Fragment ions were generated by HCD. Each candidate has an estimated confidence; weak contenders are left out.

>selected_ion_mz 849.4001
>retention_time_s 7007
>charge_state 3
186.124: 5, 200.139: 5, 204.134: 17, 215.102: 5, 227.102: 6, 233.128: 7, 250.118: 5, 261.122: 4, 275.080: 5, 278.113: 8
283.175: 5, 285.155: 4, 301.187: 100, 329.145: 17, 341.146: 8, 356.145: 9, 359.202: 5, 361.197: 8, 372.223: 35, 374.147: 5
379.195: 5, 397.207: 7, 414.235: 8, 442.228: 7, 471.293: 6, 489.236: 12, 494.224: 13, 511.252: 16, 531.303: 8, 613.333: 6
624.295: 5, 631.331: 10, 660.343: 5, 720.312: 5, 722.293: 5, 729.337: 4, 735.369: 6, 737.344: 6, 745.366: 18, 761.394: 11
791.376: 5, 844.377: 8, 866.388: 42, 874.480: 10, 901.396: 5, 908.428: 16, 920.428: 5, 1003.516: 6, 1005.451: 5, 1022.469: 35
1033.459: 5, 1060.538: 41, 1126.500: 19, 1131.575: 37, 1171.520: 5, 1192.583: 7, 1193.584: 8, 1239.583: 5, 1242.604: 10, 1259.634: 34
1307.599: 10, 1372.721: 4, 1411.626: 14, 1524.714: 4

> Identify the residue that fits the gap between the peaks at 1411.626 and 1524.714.
The step is 113.088; leucine or isoleucine (L/I) has residue mass 113.084 and matches it.

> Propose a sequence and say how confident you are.
  LGPENPEEPYLDGINYNC[Carbamidomethyl]VAPGK - confident, 99%

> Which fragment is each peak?
y2-18 186.124
y2 204.134
int. PE 227.102
int. PY-28 233.128
int. NY-28 250.118
int. PY 261.122
int. NC[Carbamidomethyl] 275.080
int. NY 278.113
y3-18 283.175
int. GIN 285.155
y3 301.187
int. PEN 341.146
int. PEE 356.145
y4 372.223
int. NC[Carbamidomethyl]V 374.147
b4-18 379.195
b4 397.207
y5 471.293
int. PYLD 489.236
b5-17 494.224
b5 511.252
y6 631.331
b7-17 720.312
b7 737.344
y7 745.366
b8 866.388
y8 908.428
y9-17 1005.451
y9 1022.469
b10 1126.500
y11 1192.583
y11+i 1193.584
b11 1239.583
y12 1307.599
b13 1411.626
b14 1524.714

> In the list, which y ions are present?
y2, y3, y4, y5, y6, y7, y8, y9, y11 and y12.

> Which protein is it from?
Structural maintenance of chromosomes protein 1A (SMC1A, Q14683), residues 1098 to 1120.

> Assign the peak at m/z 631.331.
The signal at m/z 631.331 is annotated y6: the last 6 residues (CVAPGK), charge 1+.

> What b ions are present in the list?
b4, b5, b7, b8, b10, b11, b13 and b14.